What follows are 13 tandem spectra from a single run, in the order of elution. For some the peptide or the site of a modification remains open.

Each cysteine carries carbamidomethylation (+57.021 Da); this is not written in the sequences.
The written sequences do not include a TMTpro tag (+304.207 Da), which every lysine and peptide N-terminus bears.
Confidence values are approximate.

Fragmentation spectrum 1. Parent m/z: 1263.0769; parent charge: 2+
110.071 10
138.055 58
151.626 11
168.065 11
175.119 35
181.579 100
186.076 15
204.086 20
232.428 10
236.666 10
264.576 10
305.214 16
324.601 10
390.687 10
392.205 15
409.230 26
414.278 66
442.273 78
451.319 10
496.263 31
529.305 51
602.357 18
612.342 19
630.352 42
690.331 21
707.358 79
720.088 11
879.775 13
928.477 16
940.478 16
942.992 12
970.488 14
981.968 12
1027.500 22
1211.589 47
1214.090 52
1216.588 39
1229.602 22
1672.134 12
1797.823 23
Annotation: 175.119 (y1), 409.230 (y3), 496.263 (y4), 707.358 (y6), 442.273 (b1), 529.305 (b2), 630.352 (b3), 928.477 (b6), 1216.588 (b9), 392.205 (y3-NH3), 690.331 (y6-NH3), 970.488 (y9-H3PO4), 1027.500 (y10-H3PO4), 1211.589 (y12-H3PO4), 1797.823 (y18-H3PO4), 612.342 (b3-H2O), 414.278 (a1), 602.357 (a3), 1214.090 (p-H3PO4++), 110.071 (Imm-H), 305.214 (whole tag)
Assignment: HSTPSNSSNPSGPPS[Phospho]PNSPHR (99%)
Protein: Serine/threonine-protein kinase MRCK beta (Cdc42bpb, Q7TT50); Protein's organism: Mus musculus

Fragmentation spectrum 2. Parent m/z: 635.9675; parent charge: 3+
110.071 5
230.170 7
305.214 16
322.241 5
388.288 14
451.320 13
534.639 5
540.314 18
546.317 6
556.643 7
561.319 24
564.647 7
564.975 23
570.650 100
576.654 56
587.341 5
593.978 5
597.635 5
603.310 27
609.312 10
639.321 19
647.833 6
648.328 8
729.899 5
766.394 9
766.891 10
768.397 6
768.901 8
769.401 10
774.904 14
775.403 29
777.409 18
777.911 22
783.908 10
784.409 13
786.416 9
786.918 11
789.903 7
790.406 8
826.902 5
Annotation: 451.320 (y1), 777.409 (b4-H3PO4), 603.310 (p-H3PO4+++), 305.214 (whole tag)
Assignment: S[Phospho]RSCS[Phospho]QERK (40%) / S[Phospho]RS[Phospho]CSQERK (30%) / SRS[Phospho]CS[Phospho]QERK (20%)
Too few site-determining ions to place the modification firmly.
Protein: Katanin-interacting protein (Katnip, Q8C753); Protein's organism: Mus musculus

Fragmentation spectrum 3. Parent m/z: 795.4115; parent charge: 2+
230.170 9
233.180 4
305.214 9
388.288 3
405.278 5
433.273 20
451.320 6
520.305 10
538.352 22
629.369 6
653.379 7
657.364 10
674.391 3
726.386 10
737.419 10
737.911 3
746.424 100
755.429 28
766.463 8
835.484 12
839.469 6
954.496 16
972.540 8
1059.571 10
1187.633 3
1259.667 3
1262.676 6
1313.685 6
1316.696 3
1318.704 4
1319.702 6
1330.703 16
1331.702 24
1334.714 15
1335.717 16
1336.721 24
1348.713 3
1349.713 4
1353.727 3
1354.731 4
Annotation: 451.320 (y1), 538.352 (y2), 653.379 (y3), 766.463 (y4), 433.273 (b1), 520.305 (b2), 657.364 (b3), 835.484 (y5-H3PO4), 972.540 (y6-H3PO4), 1059.571 (y7-H3PO4), 726.386 (b4-H3PO4), 839.469 (b5-H3PO4), 954.496 (b6-H3PO4), 405.278 (a1), 629.369 (a3), 746.424 (p-H3PO4++), 305.214 (whole tag)
Assignment: QSHS[Phospho]LDSK (99%)
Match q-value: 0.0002; Protein: Rho GTPase-activating protein 31 (Arhgap31, A6X8Z5); Protein's organism: Mus musculus

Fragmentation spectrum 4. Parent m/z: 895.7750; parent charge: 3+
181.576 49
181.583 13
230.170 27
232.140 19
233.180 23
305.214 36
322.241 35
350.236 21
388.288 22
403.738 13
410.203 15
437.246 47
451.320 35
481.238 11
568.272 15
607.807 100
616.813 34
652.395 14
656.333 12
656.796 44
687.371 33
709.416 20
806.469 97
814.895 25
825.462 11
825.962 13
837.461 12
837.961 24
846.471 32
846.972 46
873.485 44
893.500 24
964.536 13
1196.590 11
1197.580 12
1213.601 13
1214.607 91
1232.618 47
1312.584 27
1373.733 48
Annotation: 451.320 (y1), 652.395 (y3), 709.416 (y4), 806.469 (y5), 403.738 (y5++), 893.500 (y6), 964.536 (y7), 1373.733 (y11), 687.371 (y11++), 1312.584 (b9), 656.796 (b9++), 873.485 (b6-H3PO4), 437.246 (b6-H3PO4++), 1214.607 (b9-H3PO4), 607.807 (b9-H3PO4++), 656.333 (b10-H3PO4++), 410.203 (int PPSQ), 481.238 (int PPSQA), 568.272 (int PPSQAS), 305.214 (whole tag)
Assignment: ARSQGS[Phospho]PEDPPSQASPGSNK (95%)
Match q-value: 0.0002; Protein: GEM-interacting protein (Gmip, Q6PGG2); Protein's organism: Mus musculus

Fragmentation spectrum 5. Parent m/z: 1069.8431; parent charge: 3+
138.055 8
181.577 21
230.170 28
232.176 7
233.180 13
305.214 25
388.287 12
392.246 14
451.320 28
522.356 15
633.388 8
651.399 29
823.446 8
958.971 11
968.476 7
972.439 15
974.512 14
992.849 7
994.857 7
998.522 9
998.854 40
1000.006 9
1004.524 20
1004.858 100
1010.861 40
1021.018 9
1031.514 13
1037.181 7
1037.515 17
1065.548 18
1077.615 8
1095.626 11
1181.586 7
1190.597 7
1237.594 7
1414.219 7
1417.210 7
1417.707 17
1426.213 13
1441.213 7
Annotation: 451.320 (y1), 522.356 (y2), 651.399 (y3), 823.446 (y5), 1065.548 (y7), 1237.594 (y9), 392.246 (b1), 633.388 (y3-H2O), 958.971 (y16-H3PO4++), 1095.626 (b5-H3PO4), 1037.181 (p-H3PO4+++), 305.214 (whole tag), 1037.515 (p-H3PO4+++ 13C)
Assignment: SSS[Phospho]KDS[Phospho]RPSQAAGDNQGDEAK (25%) / SS[Phospho]SKDS[Phospho]RPSQAAGDNQGDEAK (20%) / SSS[Phospho]KDSRPS[Phospho]QAAGDNQGDEAK (20%) / SS[Phospho]SKDSRPS[Phospho]QAAGDNQGDEAK (20%) / anything else (15%)
Too few site-determining ions to place the modification firmly.
Protein: Thyroid hormone receptor-associated protein 3 (Thrap3, Q569Z6); Protein's organism: Mus musculus

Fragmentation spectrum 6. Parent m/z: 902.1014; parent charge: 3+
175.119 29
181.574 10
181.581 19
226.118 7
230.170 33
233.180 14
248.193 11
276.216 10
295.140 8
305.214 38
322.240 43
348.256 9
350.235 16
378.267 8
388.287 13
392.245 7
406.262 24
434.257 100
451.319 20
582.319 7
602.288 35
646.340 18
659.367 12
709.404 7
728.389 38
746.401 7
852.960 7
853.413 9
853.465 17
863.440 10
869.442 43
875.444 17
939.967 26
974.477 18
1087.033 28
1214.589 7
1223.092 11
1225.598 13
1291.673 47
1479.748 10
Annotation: 175.119 (y1), 602.288 (y5), 1291.673 (y8), 646.340 (y8++), 1479.748 (y10), 939.967 (y14++), 434.257 (b1), 659.367 (b3), 974.477 (y15-H3PO4++), 1087.033 (y17-H3PO4++), 728.389 (b4-H3PO4), 1214.589 (b9-H3PO4), 406.262 (a1), 869.442 (p-H3PO4+++), 226.118 (int PQ), 305.214 (whole tag)
Assignment: EPQS[Phospho]PSSQSTPCKPTNDR (75%) / EPQSPS[Phospho]SQSTPCKPTNDR (5%) / EPQSPSS[Phospho]QSTPCKPTNDR (5%)
Too few site-determining ions to place the modification firmly.
Protein: ATPase family gene 2 protein homolog A (Afg2a, Q3UMC0); Protein's organism: Mus musculus

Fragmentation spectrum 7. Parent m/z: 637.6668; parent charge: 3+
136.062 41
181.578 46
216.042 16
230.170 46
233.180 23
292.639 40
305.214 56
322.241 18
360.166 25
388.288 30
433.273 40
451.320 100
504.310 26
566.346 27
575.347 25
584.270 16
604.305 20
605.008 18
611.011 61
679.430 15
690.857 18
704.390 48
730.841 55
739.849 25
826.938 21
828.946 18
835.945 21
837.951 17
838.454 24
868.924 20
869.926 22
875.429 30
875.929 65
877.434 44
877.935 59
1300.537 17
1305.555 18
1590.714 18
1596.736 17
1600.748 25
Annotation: 451.320 (y1), 566.346 (y2), 679.430 (y3), 604.305 (y6++), 433.273 (b1), 504.310 (b2), 575.347 (b3), 704.390 (b4), 730.841 (b9++), 605.008 (p-H3PO4+++), 216.042 (Imm-Y(ph)), 305.214 (whole tag)
Assignment: QAAEY[Phospho]REIDK (99%)
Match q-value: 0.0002; Protein: Phosphatidylinositol 3-kinase regulatory subunit alpha (Pik3r1, P26450); Protein's organism: Mus musculus

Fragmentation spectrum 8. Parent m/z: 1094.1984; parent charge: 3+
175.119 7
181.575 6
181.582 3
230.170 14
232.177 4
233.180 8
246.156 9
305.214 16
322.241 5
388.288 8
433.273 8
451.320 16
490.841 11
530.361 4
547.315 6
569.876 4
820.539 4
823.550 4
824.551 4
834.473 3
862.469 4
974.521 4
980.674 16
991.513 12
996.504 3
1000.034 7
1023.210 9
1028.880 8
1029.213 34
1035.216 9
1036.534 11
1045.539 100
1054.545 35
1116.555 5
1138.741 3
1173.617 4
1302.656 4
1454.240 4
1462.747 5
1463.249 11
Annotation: 451.320 (y1), 980.674 (y3), 490.841 (y3++), 1138.741 (y5), 569.876 (y5++), 433.273 (b1), 862.469 (b5), 991.513 (b6), 1173.617 (b8-H3PO4), 1302.656 (b9-H3PO4), 834.473 (a5), 305.214 (whole tag)
Assignment: QGRSEEIS[Phospho]ES[Phospho]ESEETSAPKK (25%) / QGRSEEIS[Phospho]ESES[Phospho]EETSAPKK (20%) / QGRSEEISES[Phospho]ES[Phospho]EETSAPKK (15%) / QGRSEEIS[Phospho]ESESEET[Phospho]SAPKK (10%) / anything else (30%)
Too few site-determining ions to place the modification firmly.

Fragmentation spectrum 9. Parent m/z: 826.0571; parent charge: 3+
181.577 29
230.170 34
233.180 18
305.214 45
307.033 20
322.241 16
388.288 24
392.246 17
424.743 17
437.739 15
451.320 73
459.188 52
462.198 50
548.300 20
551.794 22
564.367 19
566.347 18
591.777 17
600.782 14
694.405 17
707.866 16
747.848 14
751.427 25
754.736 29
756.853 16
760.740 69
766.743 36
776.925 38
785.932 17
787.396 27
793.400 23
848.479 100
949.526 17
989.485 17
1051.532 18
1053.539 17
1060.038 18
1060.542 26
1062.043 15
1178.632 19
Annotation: 451.320 (y1), 566.347 (y2), 694.405 (y4), 751.427 (y5), 848.479 (y6), 424.743 (y6++), 949.526 (y7), 1178.632 (y9), 392.246 (b1), 548.300 (b3-H3PO4), 600.782 (b8-H3PO4++), 793.400 (p-H3PO4+++), 305.214 (whole tag)
Assignment: SSS[Phospho]TRS[Phospho]IDTQTPGGADK (35%) / SS[Phospho]STRS[Phospho]IDTQTPGGADK (20%) / SSS[Phospho]T[Phospho]RSIDTQTPGGADK (15%) / SSST[Phospho]RS[Phospho]IDTQTPGGADK (10%) / anything else (20%)
Too few site-determining ions to place the modification firmly.

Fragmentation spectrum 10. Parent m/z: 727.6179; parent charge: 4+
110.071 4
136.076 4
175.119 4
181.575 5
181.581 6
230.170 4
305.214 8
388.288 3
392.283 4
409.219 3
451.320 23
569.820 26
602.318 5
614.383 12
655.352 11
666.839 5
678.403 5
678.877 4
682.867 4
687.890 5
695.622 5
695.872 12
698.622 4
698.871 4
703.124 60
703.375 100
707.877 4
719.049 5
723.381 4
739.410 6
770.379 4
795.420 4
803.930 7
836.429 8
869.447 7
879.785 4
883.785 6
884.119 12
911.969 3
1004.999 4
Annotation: 175.119 (y1), 655.352 (y7), 770.379 (y8), 869.447 (y9), 569.820 (y11++), 682.867 (y13++), 739.410 (y14++), 803.930 (y15++), 911.969 (y17++), 1004.999 (y19++), 409.219 (y4-NH3), 795.420 (y15-NH3++), 602.318 (b9-H3PO4++), 666.839 (b10-H3PO4++), 723.381 (b11-H3PO4++), 836.429 (b13-H3PO4++), 703.124 (p-H3PO4++++), 305.214 (whole tag), 703.375 (p-H3PO4++++ 13C)
Assignment: AS[Phospho]SRIGETDELPEIRVDAASPGPR (45%) / ASS[Phospho]RIGETDELPEIRVDAASPGPR (40%)
Too few site-determining ions to place the modification firmly.
Protein: Bridge-like lipid transfer protein family member 1 (Bltp1, A2AAE1); Protein's organism: Mus musculus

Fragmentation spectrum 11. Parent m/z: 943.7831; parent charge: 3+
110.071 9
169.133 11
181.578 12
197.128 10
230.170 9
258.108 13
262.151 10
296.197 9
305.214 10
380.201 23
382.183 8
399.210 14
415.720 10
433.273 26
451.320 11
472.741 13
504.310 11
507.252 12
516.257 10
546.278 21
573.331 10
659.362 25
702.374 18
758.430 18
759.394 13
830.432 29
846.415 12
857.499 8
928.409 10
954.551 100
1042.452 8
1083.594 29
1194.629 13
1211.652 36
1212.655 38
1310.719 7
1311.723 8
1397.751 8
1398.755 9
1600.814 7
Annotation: 262.151 (y2), 399.210 (y3), 546.278 (y4), 659.362 (y5), 758.430 (y6), 857.499 (y7), 954.551 (y8), 1083.594 (y9), 1211.652 (y10), 1310.719 (y11), 1397.751 (y12), 433.273 (b1), 504.310 (b2), 928.409 (b6), 1042.452 (b7), 382.183 (y3-NH3), 1194.629 (y10-NH3), 573.331 (b3-H3PO4), 702.374 (b4-H3PO4), 759.394 (b5-H3PO4), 830.432 (b6-H3PO4), 169.133 (int PV-CO), 197.128 (int PV), 258.108 (int QE), 296.197 (int PVV), 110.071 (Imm-H), 305.214 (whole tag), 1212.655 (y10 13C), 1311.723 (y11 13C), 1398.755 (y12 13C)
Assignment: QAS[Phospho]EGANSTSDSVQEPVVLFHSR (99%)
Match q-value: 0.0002; Protein: Msx2-interacting protein (Spen, Q62504); Protein's organism: Mus musculus

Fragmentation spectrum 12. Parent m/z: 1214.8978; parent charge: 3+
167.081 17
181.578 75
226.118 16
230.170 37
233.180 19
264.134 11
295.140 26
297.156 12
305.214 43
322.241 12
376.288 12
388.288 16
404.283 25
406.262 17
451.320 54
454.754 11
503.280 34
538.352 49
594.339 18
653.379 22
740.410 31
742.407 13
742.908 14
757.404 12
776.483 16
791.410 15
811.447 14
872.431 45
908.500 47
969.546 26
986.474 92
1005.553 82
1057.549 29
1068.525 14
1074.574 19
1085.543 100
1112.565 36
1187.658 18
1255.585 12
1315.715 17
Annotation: 451.320 (y1), 538.352 (y2), 653.379 (y3), 740.410 (y4), 811.447 (y5), 908.500 (y6), 454.754 (y6++), 1005.553 (y7), 503.280 (y7++), 406.262 (b1), 594.339 (b3), 757.404 (b4), 872.431 (b5), 986.474 (b6), 1085.543 (b7), 1074.574 (y8-H3PO4), 1187.658 (y9-H3PO4), 1315.715 (y11-H3PO4), 742.407 (y13-H3PO4++), 1068.525 (b7-NH3), 1057.549 (a7), 226.118 (int PQ), 297.156 (int PAGA), 305.214 (whole tag), 742.908 (y13-H3PO4++ 13C)
Assignment: TSTYDNVPTS[Phospho]PQSQGNPAGALS[Phospho]PPASDSK (80%) / TSTYDNVPT[Phospho]SPQSQGNPAGALS[Phospho]PPASDSK (10%) / TSTYDNVPTSPQS[Phospho]QGNPAGALS[Phospho]PPASDSK (10%)
Too few site-determining ions to place the modification firmly.
Protein: Rho GTPase-activating protein 25 (Arhgap25, Q8BYW1); Protein's organism: Mus musculus

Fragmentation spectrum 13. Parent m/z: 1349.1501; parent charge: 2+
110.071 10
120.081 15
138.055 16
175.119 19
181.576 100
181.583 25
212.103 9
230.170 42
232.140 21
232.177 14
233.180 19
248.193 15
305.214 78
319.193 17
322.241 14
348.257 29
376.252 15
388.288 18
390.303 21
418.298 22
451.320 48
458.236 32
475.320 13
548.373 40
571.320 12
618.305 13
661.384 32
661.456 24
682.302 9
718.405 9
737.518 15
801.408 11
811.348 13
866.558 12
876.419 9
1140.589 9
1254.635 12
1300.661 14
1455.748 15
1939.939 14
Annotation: 175.119 (y1), 232.140 (y2), 458.236 (y4), 571.320 (y5), 801.408 (y7), 1140.589 (y10), 1254.635 (y12), 418.298 (b1), 475.320 (b2), 661.384 (b4), 718.405 (b5), 390.303 (a1), 212.103 (int GGP), 305.214 (whole tag)
Assignment: LGADGAGS[Phospho]TESLGGPLETELPEGR (45%) / LGADGAGSTES[Phospho]LGGPLETELPEGR (25%) / LGADGAGST[Phospho]ESLGGPLETELPEGR (15%)
Too few site-determining ions to place the modification firmly.
Protein: Coiled-coil domain-containing protein 88B (Ccdc88b, Q4QRL3); Protein's organism: Mus musculus

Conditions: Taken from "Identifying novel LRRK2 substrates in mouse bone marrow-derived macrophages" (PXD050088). Sample species: Mus musculus. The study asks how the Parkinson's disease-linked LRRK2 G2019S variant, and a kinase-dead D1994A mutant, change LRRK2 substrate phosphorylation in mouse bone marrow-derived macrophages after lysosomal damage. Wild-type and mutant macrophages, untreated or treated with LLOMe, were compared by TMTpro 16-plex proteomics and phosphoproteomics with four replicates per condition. Cells lysed in urea buffer, reduced, alkylated, digested with LysC and trypsin, TMTpro 16-plex labelled and pooled. Phosphopeptides enriched by sequential metal oxide affinity chromatography (SMOAC), basic reversed-phase fractionated, analysed on an Orbitrap Eclipse with HCD MS2 or SPS MS3. Proteolysis: trypsin. Data were collected with HCD fragmentation on Orbitrap Eclipse.